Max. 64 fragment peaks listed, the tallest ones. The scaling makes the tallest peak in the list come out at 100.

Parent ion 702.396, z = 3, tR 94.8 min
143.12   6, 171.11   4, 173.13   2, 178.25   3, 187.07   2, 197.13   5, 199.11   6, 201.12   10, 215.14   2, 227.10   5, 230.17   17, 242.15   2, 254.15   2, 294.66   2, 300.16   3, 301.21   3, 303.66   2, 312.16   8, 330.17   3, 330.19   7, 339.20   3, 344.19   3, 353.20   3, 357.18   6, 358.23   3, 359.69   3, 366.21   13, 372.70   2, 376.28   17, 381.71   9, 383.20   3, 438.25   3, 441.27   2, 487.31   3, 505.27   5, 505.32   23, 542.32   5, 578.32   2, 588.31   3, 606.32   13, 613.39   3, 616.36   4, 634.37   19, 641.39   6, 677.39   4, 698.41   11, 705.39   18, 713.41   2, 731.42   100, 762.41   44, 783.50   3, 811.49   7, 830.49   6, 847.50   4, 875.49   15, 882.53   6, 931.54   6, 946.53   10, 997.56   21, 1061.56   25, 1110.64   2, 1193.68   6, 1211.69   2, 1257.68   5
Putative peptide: (tmt)-AGM(ox)TVGLADITVPEEK(tmt) (prob. 99%)
PTMs: a TMT 6/10/11-plex tag on the N-terminus, oxidation on M3 and a TMT 6/10/11-plex tag on K16; Chemical formula: C86[13C]8H159N19[15N]2O30S; Monoisotopic mass: 2104.1492 Da; Intensity explained: 90%; Protein: DNA-directed RNA polymerase subunit beta' (rpoC, Q250N9); Protein positions: 616-631; Taxon: Desulfitobacterium hafniense; Residues the ladder does not order: none
Peak annotations: {"y4": 731.42, "b6": 762.41, "b9": 1061.56, "y2": 505.32, "b9-CH4SO": 997.56, "y3": 634.37, "b5": 705.39, "whole tag": 230.17, "y1": 376.28, "b7": 875.49, "b4": 606.32, "y4^2+": 366.21, "b6-CH4SO": 698.41, "int. TV": 201.12, "b8": 946.53, "int. DIT-H2O": 312.16, "b7-CH4SO": 811.49, "y5": 830.49, "int. PE-CO": 199.11, "b5-CH4SO": 641.39, "b8-CH4SO": 882.53, "y6": 931.54, "int. GLAD": 357.18, "int. GL-CO": 143.12, "int. PE": 227.10, "b3": 505.27, "int. VP": 197.13, "b11-H2O": 1257.68, "b4-CH4SO": 542.32, "a5": 677.39, "int. GL": 171.11, "a7": 847.50, "y3-H2O": 616.36, "b2": 358.23, "b1": 301.21, "b4-H2O": 588.31, "int. DIT": 330.17, "int. LAD": 300.16, "y2-H2O": 487.31, "b3-CH4SO": 441.27, "int. IT": 215.14, "int. GLA": 242.15, "b10-CH4SO": 1110.64, "int. TV-CO": 173.13, "a4": 578.32, "b11-CH4SO": 1211.69, "y4-H2O": 713.41, "int. AD": 187.07}

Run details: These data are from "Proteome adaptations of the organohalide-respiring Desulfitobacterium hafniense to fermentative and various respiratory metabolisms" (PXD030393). Species: Desulfitobacterium hafniense DCB-2. Conditions of this sample: strain: DCB-2; material: cells; extract: OFF-Gel peptide fraction; fraction: 01. For digestion, trypsin was used. Which instrument and fragmentation? Orbitrap Fusion Lumos and HCD.